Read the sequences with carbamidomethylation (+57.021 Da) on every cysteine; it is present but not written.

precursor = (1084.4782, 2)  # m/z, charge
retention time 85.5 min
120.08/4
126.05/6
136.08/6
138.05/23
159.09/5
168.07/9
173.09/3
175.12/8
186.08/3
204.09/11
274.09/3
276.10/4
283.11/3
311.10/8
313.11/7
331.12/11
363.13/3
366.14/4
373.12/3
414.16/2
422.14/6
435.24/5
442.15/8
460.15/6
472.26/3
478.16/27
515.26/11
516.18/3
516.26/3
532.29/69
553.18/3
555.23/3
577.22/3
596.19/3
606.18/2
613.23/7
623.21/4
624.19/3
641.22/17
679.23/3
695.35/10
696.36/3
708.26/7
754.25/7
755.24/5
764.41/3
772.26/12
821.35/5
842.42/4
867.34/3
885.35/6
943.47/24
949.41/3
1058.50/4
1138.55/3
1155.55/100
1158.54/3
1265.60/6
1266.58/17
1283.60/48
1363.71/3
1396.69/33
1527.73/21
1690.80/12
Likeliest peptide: DSQM[+15.9949]YMIQPDTFYPPYR
Reliability: confident, 99%
Other candidates: none
PTMs: oxidation on M4 | Calculated mass: 2166.9391 Da | Explained intensity: 82% | Bond coverage: 13 of 16 | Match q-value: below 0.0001 | Protein: Fibrinogen beta chain (fgb, A0A8C4DSN1) | Residues: 254-270 | Protein's organism: Dicentrarchus labrax | Precursor neutral mass: 2166.942 Da | Residues the ladder does not order: D1-Q3, P15-Y16
Assignments: y1 at 175.12, y3 at 435.24, y4 at 532.29, y5 at 695.35, y6 at 842.42, y7 at 943.47, y8 at 1058.50, y9 at 1155.55, y10 at 1283.60, y11 at 1396.69, y12 at 1527.73, y13 at 1690.80, b3 at 331.12, b4 at 478.16, b5 at 641.22, b6 at 772.26, b7 at 885.35, y4-NH3 at 515.26, y10-H2O at 1265.60, y10-NH3 at 1266.58, b3-H2O at 313.11, b4-CH4SO at 414.16, b4-H2O at 460.15, b5-CH4SO at 577.22, b5-H2O at 623.21, b6-CH4SO at 708.26, b6-H2O at 754.25, b6-NH3 at 755.24, b7-CH4SO at 821.35, b7-H2O at 867.34, b8-CH4SO at 949.41, a5 at 613.23, internal-QM[+15.9949] at 276.10, internal-M[+15.9949]Y at 311.10, internal-SQM[+15.9949] at 363.13, internal-M[+15.9949]YM at 442.15, internal-M[+15.9949]YMI at 555.23, Imm-F at 120.08, Imm-Y at 136.08

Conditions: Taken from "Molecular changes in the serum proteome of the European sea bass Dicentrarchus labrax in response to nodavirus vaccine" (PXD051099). The sample was prepared from Dicentrarchus labrax. Sample conditions: material: blood serum. Proteins were subjected to digestion with trypsin. For these measurements the instrument was Orbitrap Exploris 480.